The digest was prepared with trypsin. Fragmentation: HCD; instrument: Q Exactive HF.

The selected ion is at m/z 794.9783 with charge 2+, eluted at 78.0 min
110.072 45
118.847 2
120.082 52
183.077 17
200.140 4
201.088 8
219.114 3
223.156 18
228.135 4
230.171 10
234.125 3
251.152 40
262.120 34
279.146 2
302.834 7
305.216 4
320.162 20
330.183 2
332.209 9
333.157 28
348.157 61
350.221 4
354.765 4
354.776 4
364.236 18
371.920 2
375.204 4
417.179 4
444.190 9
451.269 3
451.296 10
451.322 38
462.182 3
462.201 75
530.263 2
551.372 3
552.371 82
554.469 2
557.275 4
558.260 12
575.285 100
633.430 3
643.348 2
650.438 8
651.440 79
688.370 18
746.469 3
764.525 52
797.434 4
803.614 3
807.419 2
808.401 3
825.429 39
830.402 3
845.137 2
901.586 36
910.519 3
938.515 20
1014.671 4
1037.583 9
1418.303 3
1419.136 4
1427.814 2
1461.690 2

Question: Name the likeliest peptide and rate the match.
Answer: [Acetyl]-SAFNLLHLVTK[TMTpro]
Match confidence: 0.99

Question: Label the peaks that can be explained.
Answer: 575.285 (b5) | 552.371 (y2) | 651.440 (y3) | 462.201 (b4) | 348.157 (b3) | 764.525 (y4) | 120.082 (imm. F) | 110.072 (imm. H) | 251.152 (internal LH) | 825.429 (b7) | 451.322 (y1) | 901.586 (y5) | 262.120 (internal FN) | 333.157 (internal AFN) | 938.515 (b8) | 320.162 (a3) | 223.156 (internal LH-CO) | 688.370 (b6) | 364.236 (internal LLH) | 183.077 (b2-H2O) | 558.260 (b5-NH3) | 451.296 (y5++) | 444.190 (b4-H2O) | 1037.583 (b9) | 201.088 (b2) | 1014.671 (y6) | 228.135 (internal NL) | 375.204 (internal FNL) | 797.434 (a7) | 557.275 (b5-H2O) | 305.216 (tag ion) | 350.221 (internal HLV) | 200.140 (internal NL-CO) | 234.125 (internal FN-CO) | 451.269 (internal HLVT) | 633.430 (y3-H2O) | 219.114 (internal AF) | 808.401 (b7-NH3) | 910.519 (a8) | 807.419 (b7-H2O)